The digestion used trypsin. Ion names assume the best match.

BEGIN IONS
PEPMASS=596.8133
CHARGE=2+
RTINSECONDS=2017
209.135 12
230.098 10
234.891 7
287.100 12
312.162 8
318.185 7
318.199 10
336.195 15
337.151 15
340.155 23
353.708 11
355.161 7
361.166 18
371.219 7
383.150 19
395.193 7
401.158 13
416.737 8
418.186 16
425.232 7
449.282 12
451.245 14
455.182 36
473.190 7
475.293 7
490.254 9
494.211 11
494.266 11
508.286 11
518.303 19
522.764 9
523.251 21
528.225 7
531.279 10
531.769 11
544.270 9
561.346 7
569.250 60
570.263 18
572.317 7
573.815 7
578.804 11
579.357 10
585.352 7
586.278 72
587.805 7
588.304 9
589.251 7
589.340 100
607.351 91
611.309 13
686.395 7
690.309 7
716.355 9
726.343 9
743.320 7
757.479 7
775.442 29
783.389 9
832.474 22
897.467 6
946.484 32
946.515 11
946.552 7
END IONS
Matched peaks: 209.135 is a2+, 318.199 is b3-H2O+, 336.195 is b3+, 361.166 is y3+, 401.158 is y4-NH3+, 416.737 is b9++, 418.186 is y4+, 449.282 is b4+, 455.182 is int(PAGND), 518.303 is b5-H2O+, 522.764 is b11-NH3++, 531.279 is b11++, 569.250 is y6-NH3+, 579.357 is a6+, 586.278 is y6+, 587.805 is precursor-H2O++, 588.304 is precursor-NH3++, 589.340 is b6-H2O+, 607.351 is b6+, 686.395 is b7-H2O+, 726.343 is y8-H2O+, 775.442 is b8+, 832.474 is b9+, 946.515 is b10+
Peptide: HVVISAPAGNDL (almost certain, 99%)
Modified residues: none
Calculated monoisotopic mass: 1191.6248 Da
Mass error: -10.7 ppm
Cleavages seen: 7 of 11
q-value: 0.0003
Order not fixed by the main ion series: H1-V3, S5-A6, P7-A8